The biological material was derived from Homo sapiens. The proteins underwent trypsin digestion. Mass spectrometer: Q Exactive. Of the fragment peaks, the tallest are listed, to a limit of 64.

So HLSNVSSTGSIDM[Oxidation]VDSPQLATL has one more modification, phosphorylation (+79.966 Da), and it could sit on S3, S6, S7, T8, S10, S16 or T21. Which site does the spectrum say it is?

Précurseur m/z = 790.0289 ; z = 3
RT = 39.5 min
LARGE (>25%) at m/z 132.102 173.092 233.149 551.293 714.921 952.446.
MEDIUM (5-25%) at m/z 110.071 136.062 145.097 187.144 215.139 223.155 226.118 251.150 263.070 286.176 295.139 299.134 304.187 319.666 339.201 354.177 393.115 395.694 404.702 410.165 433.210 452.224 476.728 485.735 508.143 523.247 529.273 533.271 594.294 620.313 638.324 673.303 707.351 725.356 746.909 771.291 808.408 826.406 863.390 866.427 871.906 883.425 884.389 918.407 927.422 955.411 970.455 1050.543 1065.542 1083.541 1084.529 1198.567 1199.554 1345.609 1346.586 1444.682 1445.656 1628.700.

Ion evidence (y_2 at 233.149 and y_3 at 304.187) fits S16, not T21. Agreement with b_10 at 970.455, b_11 at 1083.541 and b_12 at 1198.567 is found for S16 but not for S10. There is a fit between b_8 at 826.406, b_10 at 970.455 and b_11 at 1083.541 and S16, and none between b_8 at 826.406, b_10 at 970.455 and b_11 at 1083.541 and T8. Answer: S16 (HLSNVSSTGSIDM[Oxidation]VDS[Phospho]PQLATL).

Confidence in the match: firm
Peak annotations: 110.071 (immonium H), 132.102 (y_1), 145.097 (AT-CO internal), 173.092 (AT internal), 215.139 (y_2-H2O), 223.155 (a_2), 226.118 (PQ internal), 233.149 (y_2), 251.150 (b_2), 263.070 (DM[Oxidation] internal), 286.176 (y_3-H2O), 304.187 (y_3), 319.666 (b_6++), 339.201 (PQL internal), 354.177 (b_7-H2O++), 393.115 (S[Phospho]PQ internal), 404.702 (b_8-H2O++), 433.210 (b_9-H2O++), 452.224 (b_4), 476.728 (b_10-H2O++), 485.735 (b_10++), 508.143 (DS[Phospho]PQ internal), 533.271 (b_11-H2O++), 551.293 (b_5), 620.313 (b_6-H2O), 638.324 (b_6), 673.303 (b_13++), 707.351 (b_7-H2O), 725.356 (b_7), 826.406 (b_8), 863.390 (b_17-H3PO4++), 883.425 (b_9), 927.422 (b_18-H3PO4++), 952.446 (b_10-H2O), 970.455 (b_10), 1083.541 (b_11), 1198.567 (b_12), 1345.609 (b_13), 1444.682 (b_14)